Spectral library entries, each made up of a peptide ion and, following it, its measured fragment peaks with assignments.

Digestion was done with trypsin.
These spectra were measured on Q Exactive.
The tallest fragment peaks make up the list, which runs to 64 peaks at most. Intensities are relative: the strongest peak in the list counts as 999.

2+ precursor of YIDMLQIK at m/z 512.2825
101.0700 42 imm. Q
110.0720 46
119.0498 50
120.0812 304
129.1025 96 y1-H2O
130.0865 62 y1-NH3
136.0761 999 imm. Y
142.1229 17
147.0445 12
147.1132 101 y1
157.1336 23
173.0920 16
173.1287 57
175.1193 27
185.1652 16
187.1437 49
197.1293 76
201.1237 38 internal ID-CO
203.1189 29
204.1376 15
207.0990 64
214.1550 20 internal LQ-CO
215.1407 14
219.0805 68 internal DM-CO
221.1287 28
229.1188 36 internal ID
240.1349 13
242.1501 122 internal LQ
245.1308 26 internal ML
247.0751 183 internal DM
249.1600 319 a2
255.1104 12
260.1973 100 y2
263.1390 135
268.1659 26
277.1547 16 b2
286.1765 11
326.1813 11
343.2089 13
353.1965 42
360.1596 140 internal IDM
364.1503 17
370.2439 38 y3-H2O
371.2281 67 y3-NH3
373.1916 36 internal MLQ
375.2244 16
377.1859 31
388.2562 18 y3
392.1823 29 b3
432.2534 29
476.2717 15
488.2175 61 internal DMLQ
501.3379 37 y4
629.3172 12
632.3800 32 y5
675.3580 45
735.6678 13
747.4043 135 y6
778.3828 12
808.4704 16
860.4874 19 y7
864.9600 11
874.1799 12
909.5063 17
Match confidence: very strong

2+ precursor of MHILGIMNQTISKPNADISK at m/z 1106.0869
166.0616 43
175.1192 31
199.9725 80
212.1033 25 internal PN
216.1346 42 y2-H2O
223.1553 26 internal HI-CO
234.1451 57 y2
241.1121 41 a2
251.1512 36 internal HI
252.0804 117
269.1067 999 b2
343.2351 50
358.1624 26
364.1801 45 b3-H2O
382.1910 915 b3
392.2311 62
398.1671 178 internal PNAD
457.2302 30
462.2570 38 y4
495.2751 130 b4
511.2520 71 internal PNADI
524.3032 49 a5
533.2946 25 y5
552.2970 295 b5
637.3856 85 a6
665.3822 336 b6
693.4487 54
726.3746 107 y7-H2O
744.3894 774 y7
749.4323 48
760.3872 26
796.4207 61 b7
872.4861 153 y8
878.4757 238
899.4969 31
915.9934 30
948.4441 83
959.5143 293 y9
1038.5211 48 b9
1047.5150 35
1062.5614 34
1072.5973 101 y10
1088.5769 67
1089.5583 40
1097.5715 54 p-NH3 2+
1122.5579 45
1139.5724 104 b10
1173.6494 112 y11
1226.5381 81
1252.6487 68 b11
1284.6891 31 y12-NH3
1301.7072 45 y12
1355.5798 28
1398.7312 29 y13-NH3
1415.7556 212 y13
1467.7866 49 b13
1546.7875 350 y14
1660.8807 31 b15-H2O
1700.8805 39
1716.8994 363 y16
1718.8887 99
1812.9548 32 y17-NH3
1829.9791 202 y17
1943.0820 106 y18
Match confidence: very strong